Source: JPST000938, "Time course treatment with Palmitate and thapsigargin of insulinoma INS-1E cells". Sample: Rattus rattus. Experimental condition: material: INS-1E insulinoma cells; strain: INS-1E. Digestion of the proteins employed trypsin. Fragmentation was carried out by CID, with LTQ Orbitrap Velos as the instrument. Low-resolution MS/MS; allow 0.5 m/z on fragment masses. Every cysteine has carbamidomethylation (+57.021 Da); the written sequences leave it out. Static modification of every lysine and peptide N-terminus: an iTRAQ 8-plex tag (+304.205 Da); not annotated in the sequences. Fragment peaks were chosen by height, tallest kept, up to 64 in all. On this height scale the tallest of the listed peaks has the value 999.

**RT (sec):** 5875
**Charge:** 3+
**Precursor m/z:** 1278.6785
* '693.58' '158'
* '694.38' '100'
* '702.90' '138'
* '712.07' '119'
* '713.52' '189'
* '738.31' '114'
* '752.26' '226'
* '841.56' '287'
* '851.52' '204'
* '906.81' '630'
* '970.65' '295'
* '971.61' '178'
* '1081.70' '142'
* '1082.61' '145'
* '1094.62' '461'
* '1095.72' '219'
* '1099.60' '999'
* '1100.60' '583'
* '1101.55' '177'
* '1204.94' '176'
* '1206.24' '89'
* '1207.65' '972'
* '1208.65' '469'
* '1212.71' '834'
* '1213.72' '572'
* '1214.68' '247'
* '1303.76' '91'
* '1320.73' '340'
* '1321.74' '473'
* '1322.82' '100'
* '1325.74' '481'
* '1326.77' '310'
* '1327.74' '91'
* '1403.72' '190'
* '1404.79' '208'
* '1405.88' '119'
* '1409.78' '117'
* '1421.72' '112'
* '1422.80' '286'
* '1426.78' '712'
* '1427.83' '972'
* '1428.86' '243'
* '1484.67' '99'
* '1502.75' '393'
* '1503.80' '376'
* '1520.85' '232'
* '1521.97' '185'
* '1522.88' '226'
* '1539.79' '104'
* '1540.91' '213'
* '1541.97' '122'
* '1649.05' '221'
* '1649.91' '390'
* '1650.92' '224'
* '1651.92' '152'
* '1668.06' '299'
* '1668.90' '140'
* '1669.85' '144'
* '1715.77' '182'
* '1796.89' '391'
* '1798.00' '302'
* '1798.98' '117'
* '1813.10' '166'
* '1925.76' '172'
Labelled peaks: 1099.60 is y9+ | 1207.65 is b9+ | 1212.71 is y10+ | 1426.78 is y12+ | 1100.60 is y9+ iso1 | 1213.72 is y10+ iso1 | 1325.74 is y11+ | 1208.65 is b9+ iso1 | 1094.62 is b8+ | 1796.89 is y15+ | 1649.91 is y14-H2O+ | 1320.73 is b10+ | 1326.77 is y11+ iso1 | 1798.00 is y15+ iso1 | 1668.06 is y14+ | 970.65 is y8+ | 841.56 is y7+ | 1520.85 is b12+ | 1522.88 is y13-NH3+ | 1649.05 is b13+ | 1095.72 is b8+ iso1 | 1404.79 is b11-NH3+ | 851.52 is b6+ | 1403.72 is b11-H2O+ | 713.52 is y6+ | 1521.97 is b12+ iso1 | 971.61 is y8+ iso1 | 1204.94 is b19++ | 1082.61 is y9-NH3+ | 1668.90 is y14+ iso1 | 1405.88 is b11-NH3+ iso1 | 1409.78 is y12-NH3+ | 1421.72 is b11+ | 1539.79 is y13+ | 1303.76 is b10-NH3+
Shortlist:
1. TTGSAENEILTVQYLLEQITLIEEQSNSLHR | 90%
Modified residues: only the fixed ones; Theoretical neutral mass: 3833.0001 Da; Mass error: +3.5 ppm; Intensity explained: 64%; Cleavages seen: 17 of 30; Precursor neutral mass: 3833.014 Da; Order not shown by the fragments: T1-E6, N7-E8, Y14-L16, S26-R31